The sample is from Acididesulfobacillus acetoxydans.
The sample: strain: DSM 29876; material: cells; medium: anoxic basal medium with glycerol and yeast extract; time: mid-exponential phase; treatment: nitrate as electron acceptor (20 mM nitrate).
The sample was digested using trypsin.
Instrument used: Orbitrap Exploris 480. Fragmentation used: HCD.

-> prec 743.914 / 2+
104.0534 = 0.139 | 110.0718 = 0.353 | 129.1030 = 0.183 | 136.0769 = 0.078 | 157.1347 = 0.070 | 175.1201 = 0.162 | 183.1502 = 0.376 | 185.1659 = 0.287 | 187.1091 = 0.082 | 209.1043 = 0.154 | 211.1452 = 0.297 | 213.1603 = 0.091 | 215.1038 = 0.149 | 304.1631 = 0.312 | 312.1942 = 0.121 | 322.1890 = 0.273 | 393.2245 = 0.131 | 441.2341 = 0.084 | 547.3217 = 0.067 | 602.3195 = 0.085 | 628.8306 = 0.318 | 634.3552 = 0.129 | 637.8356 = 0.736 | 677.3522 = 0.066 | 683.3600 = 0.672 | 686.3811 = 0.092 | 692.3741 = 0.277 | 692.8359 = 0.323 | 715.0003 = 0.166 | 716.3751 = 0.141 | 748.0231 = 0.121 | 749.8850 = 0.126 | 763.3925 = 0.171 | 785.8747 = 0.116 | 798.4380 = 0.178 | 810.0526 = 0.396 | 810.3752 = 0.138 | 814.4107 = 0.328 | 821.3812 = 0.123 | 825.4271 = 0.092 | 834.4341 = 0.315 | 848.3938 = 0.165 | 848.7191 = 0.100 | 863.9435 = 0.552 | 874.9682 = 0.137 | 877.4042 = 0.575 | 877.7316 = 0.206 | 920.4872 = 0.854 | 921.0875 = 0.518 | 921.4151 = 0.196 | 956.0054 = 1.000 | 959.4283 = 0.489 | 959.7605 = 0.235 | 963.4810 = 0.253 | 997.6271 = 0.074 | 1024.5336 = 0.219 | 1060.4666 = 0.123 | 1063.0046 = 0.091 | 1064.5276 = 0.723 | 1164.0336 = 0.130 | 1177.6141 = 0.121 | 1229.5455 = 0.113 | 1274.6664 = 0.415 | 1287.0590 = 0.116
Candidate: VIPLTEAESTGITR - high, 99%
Elemental formula: C64H111N17O23
Theoretical neutral mass: 1485.8039 Da
Bond coverage: 9 of 13
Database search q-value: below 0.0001
Protein match: L-lysine 2,3-aminomutase (DEACI_2443, A0A8S0WP87)
Position in protein: 38-51
Species: Acididesulfobacillus acetoxydans
Stretches of unproven order: V1-I2, T10-T13
Peak assignments: 175.12 y1 | 185.17 a2 | 213.16 b2 | 312.19 int PLT | 441.23 int PLTE | 547.32 y5 | 628.83 y12-H2O 2+ | 634.36 y6 | 637.84 y12 2+ | 763.39 y7 | 834.43 y8 | 963.48 y9 | 1064.53 y10 | 1177.61 y11 | 1274.67 y12